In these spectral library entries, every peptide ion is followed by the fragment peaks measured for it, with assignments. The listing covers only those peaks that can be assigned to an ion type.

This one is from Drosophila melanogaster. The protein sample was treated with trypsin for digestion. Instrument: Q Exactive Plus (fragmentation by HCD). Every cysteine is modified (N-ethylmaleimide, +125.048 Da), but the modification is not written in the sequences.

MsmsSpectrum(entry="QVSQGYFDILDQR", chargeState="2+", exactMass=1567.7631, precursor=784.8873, data=[
    (120.0811, 40, "Imm-F"),
    (136.0758, 12, "Imm-Y"),
    (175.1191, 26, "y1"),
    (198.0874, 9, "internal SQ-H2O"),
    (200.1395, 98, "a2"),
    (210.1238, 15, "b2-H2O"),
    (211.1077, 12, "b2-NH3"),
    (216.0979, 25, "internal SQ"),
    (228.1344, 56, "b2"),
    (297.1563, 22, "b3-H2O"),
    (298.1398, 14, "b3-NH3"),
    (303.1776, 99, "y2"),
    (315.1663, 11, "b3"),
    (418.2037, 21, "y3"),
    (425.2148, 8, "b4-H2O"),
    (426.1978, 7, "b4-NH3"),
    (483.2201, 31, "b5-NH3"),
    (531.2891, 30, "y4"),
    (644.3721, 32, "y5"),
    (759.4017, 33, "y6"),
    (775.8837, 100, "prec-H2O²⁺"),
    (906.4693, 52, "y7"),
    (1069.5308, 30, "y8"),
    (1126.5526, 87, "y9"),
    (1237.5895, 17, "y10-NH3"),
    (1248.5951, 15, "b11-H2O"),
    (1254.6099, 18, "y10"),
    (1324.6233, 8, "y11-NH3"),
    (1341.6431, 93, "y11")
])
Confidence: 0.99

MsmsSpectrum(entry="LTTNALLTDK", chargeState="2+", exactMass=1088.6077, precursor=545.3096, data=[
    (84.0814, 13, "Imm-K-NH3"),
    (86.0971, 100, "Imm-L/I"),
    (87.0561, 4, "Imm-N"),
    (129.1025, 18, "y1-H2O"),
    (130.0864, 7, "y1-NH3"),
    (147.1129, 13, "y1"),
    (157.1338, 11, "internal AL-CO"),
    (185.1285, 4, "internal AL"),
    (186.0873, 3, "internal NA"),
    (187.1443, 36, "a2"),
    (197.1284, 8, "b2-H2O"),
    (199.1807, 4, "internal LL-CO"),
    (215.1393, 30, "b2"),
    (216.0981, 6, "internal TN"),
    (227.1752, 3, "internal LL"),
    (262.1396, 5, "y2"),
    (287.1352, 5, "internal TNA"),
    (298.1762, 5, "b3-H2O"),
    (363.1877, 12, "y3"),
    (429.2408, 3, "y8-H2O²⁺"),
    (476.2719, 11, "y4"),
    (536.3061, 3, "prec-H2O²⁺"),
    (589.3564, 11, "y5"),
    (660.3937, 15, "y6"),
    (774.4343, 15, "y7"),
    (858.4604, 3, "y8-NH3"),
    (875.4844, 44, "y8"),
    (976.5311, 17, "y9")
])
Confidence: 0.99

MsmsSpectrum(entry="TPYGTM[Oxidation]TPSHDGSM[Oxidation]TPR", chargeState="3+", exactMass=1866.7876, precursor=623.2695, data=[
    (136.0758, 43, "Imm-Y"),
    (171.1128, 53, "a2"),
    (175.1193, 12, "y1"),
    (199.1080, 36, "b2"),
    (233.1288, 23, "internal PY-CO"),
    (261.1245, 9, "internal PY"),
    (362.1714, 19, "b3"),
    (373.2184, 8, "y3"),
    (550.7435, 18, "y10²⁺"),
    (557.2389, 17, "y15³⁺"),
    (589.5873, 100, "y16³⁺"),
    (601.2676, 11, "y11²⁺"),
    (601.9375, 39, "prec-CH4SO³⁺"),
    (617.2676, 22, "prec-H2O³⁺"),
    (664.3074, 21, "y6"),
    (665.7792, 9, "b13-H2O²⁺"),
    (674.7845, 18, "b13²⁺"),
    (693.3088, 7, "y13-CH4SO²⁺"),
    (693.8145, 9, "y13-CH4SO²⁺ M+1"),
    (715.3358, 10, "y7-CH4SO"),
    (721.8189, 53, "y14-CH4SO²⁺"),
    (725.3086, 27, "y13²⁺"),
    (744.8124, 23, "y14-H2O²⁺"),
    (753.8190, 81, "y14²⁺"),
    (779.3408, 50, "y7"),
    (803.3499, 31, "y15-CH4SO²⁺"),
    (826.3452, 9, "y15-H2O²⁺"),
    (835.3490, 85, "y15²⁺"),
    (883.8756, 8, "y16²⁺"),
    (1100.4789, 20, "y10")
])
Confidence: 0.99

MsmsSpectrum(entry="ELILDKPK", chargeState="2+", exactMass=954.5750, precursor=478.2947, data=[
    (70.0659, 8, "Imm-P"),
    (84.0451, 4, "Imm-E-H2O"),
    (84.0814, 11, "Imm-K-NH3"),
    (86.0971, 100, "Imm-L/I"),
    (88.0399, 1, "Imm-D"),
    (102.0554, 5, "a1"),
    (129.1025, 18, "y1-H2O"),
    (130.0865, 2, "y1-NH3"),
    (147.1131, 4, "y1"),
    (199.1809, 6, "internal LI-CO"),
    (215.1392, 44, "a2"),
    (225.1233, 10, "b2-H2O"),
    (226.1551, 3, "y2-H2O"),
    (227.1751, 5, "internal LI"),
    (243.1341, 29, "b2"),
    (244.1282, 5, "internal DK"),
    (244.1657, 19, "y2"),
    (300.6885, 4, "y5²⁺"),
    (338.2076, 8, "b3-H2O"),
    (342.2021, 2, "internal ILD"),
    (354.2508, 1, "y3-H2O"),
    (356.2182, 5, "b3"),
    (357.2135, 2, "internal LDK"),
    (357.2318, 10, "y6²⁺"),
    (372.2607, 14, "y3"),
    (413.7736, 3, "y7²⁺"),
    (469.2903, 32, "prec-H2O²⁺"),
    (487.2877, 24, "y4"),
    (582.3624, 2, "y5-H2O"),
    (583.3403, 3, "y5-NH3"),
    (600.3718, 45, "y5"),
    (713.4555, 32, "y6")
])
Confidence: 0.99